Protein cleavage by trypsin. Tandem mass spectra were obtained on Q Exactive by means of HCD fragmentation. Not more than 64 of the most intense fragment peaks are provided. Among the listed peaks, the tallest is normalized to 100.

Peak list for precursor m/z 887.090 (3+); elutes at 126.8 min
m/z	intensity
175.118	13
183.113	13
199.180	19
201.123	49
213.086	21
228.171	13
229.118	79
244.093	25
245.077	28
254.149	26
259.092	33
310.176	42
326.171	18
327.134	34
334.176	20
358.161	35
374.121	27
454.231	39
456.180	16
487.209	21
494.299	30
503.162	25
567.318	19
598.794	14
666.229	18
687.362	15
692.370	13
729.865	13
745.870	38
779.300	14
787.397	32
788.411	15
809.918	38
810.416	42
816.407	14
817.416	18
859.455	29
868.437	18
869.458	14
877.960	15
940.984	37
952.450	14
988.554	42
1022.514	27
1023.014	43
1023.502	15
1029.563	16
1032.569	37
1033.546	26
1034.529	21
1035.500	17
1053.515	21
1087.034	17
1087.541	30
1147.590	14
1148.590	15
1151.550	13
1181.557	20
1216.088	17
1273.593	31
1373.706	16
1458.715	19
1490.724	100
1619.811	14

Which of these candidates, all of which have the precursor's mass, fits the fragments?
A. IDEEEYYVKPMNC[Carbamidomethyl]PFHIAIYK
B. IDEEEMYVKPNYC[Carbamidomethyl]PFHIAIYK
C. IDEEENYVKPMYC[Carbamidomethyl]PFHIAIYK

A, i.e. IDEEEYYVKPMNC[Carbamidomethyl]PFHIAIYK.

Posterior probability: 99%
Identified fragments:
201.123: a2
228.171: int VK
229.118: b2
245.077: int DE
259.092: int EE
310.176: y2
327.134: int YY
358.161: b3
374.121: int DEE
456.180: int EYY
487.209: b4
494.299: y4
503.162: int DEEE
745.870: y12^2+
779.300: b6
809.918: y13^2+
810.416: y13^2+ isotope
859.455: y14^2+
940.984: y15^2+
988.554: y8
1022.514: y16^2+
1023.014: y16^2+ isotope
1087.034: y17^2+
1087.541: y17^2+ isotope
1148.590: y9
1151.550: y18^2+
1216.088: y19^2+
1273.593: y20^2+
1490.724: y12